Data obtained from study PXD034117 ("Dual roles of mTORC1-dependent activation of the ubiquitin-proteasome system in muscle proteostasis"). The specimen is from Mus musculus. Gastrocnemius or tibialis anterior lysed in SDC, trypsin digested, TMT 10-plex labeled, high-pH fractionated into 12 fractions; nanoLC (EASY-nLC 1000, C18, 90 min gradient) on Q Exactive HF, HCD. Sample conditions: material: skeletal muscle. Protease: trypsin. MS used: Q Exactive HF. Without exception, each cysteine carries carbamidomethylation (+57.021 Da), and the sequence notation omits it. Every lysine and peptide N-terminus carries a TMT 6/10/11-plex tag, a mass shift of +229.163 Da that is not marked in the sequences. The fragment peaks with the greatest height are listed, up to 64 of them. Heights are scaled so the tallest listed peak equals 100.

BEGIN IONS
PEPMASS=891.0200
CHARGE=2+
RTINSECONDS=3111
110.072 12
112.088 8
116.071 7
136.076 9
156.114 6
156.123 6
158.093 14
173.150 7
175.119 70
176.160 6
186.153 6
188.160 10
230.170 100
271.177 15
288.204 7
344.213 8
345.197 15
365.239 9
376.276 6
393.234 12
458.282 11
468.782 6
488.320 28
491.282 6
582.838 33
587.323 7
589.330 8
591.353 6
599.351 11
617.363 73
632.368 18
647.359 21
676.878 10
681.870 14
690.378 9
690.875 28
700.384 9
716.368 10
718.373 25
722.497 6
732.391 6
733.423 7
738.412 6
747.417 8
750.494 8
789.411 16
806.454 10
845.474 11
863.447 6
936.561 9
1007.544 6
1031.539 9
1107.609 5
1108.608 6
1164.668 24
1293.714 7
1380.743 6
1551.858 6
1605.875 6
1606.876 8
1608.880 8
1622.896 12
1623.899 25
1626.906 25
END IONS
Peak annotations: 112.088 (immonium R-NH3), 136.076 (immonium Y), 158.093 (y1-NH3), 175.119 (y1), 230.170 (intact tag), 271.177 (y2-NH3), 288.204 (y2), 365.239 (a1), 393.234 (b1), 488.320 (y4), 582.838 (b6++), 599.351 (y5-H2O), 617.363 (y5), 647.359 (b7++), 681.870 (b8-H2O++), 690.875 (b8++), 722.497 (a2), 732.391 (y6), 738.412 (b9-H2O++), 747.417 (b9++), 750.494 (b2), 845.474 (y7), 936.561 (b4), 1031.539 (y9), 1164.668 (b6), 1293.714 (b7), 1380.743 (b8)
Proposed peptide: YKGELDESLLR (99%)
PTMs: only the fixed ones; Chemical formula: C74[13C]8H135N17[15N]2O24; Precursor error: +6.6 ppm; Matched intensity: 60%; Backbone bonds with an ion: 9 of 10; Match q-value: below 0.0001; Source protein: Myomesin-1 (Myom1, Q62234); Residues: 353-363; Taxon: Mus musculus